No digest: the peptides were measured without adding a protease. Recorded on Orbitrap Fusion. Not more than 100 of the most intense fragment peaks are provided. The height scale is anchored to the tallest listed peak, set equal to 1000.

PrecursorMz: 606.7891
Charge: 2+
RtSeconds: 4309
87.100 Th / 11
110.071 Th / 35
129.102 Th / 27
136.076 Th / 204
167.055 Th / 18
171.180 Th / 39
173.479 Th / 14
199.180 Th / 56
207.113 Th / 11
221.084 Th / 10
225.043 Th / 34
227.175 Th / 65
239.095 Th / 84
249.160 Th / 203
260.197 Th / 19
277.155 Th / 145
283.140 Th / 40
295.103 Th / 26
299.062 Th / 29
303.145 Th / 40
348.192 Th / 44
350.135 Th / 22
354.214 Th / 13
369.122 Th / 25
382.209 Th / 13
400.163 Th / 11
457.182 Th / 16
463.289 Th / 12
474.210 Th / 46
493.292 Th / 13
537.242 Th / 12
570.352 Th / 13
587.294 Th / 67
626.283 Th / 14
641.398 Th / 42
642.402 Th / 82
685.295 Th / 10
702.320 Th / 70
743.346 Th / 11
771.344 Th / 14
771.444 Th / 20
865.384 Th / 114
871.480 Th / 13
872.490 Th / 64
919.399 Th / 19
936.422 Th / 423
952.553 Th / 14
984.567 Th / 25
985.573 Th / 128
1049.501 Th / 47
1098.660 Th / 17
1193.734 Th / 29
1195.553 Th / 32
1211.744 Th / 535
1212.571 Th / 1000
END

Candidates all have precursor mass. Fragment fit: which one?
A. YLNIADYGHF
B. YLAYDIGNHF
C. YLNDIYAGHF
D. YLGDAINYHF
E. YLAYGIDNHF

Option: B; peptide: YLAYDIGNHF.

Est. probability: 0.99
Fragment matches:
m/z 110.071: imm H
m/z 136.076: imm Y
m/z 249.160: a2
m/z 277.155: b2
m/z 303.145: y2
m/z 348.192: b3
m/z 350.135: int(AYD)
m/z 400.163: y3-NH3
m/z 457.182: y4-NH3
m/z 474.210: y4
m/z 587.294: y5
m/z 626.283: b5
m/z 685.295: y6-NH3
m/z 702.320: y6
m/z 865.384: y7
m/z 919.399: y8-NH3
m/z 936.422: y8
m/z 1049.501: y9
m/z 1212.571: precursor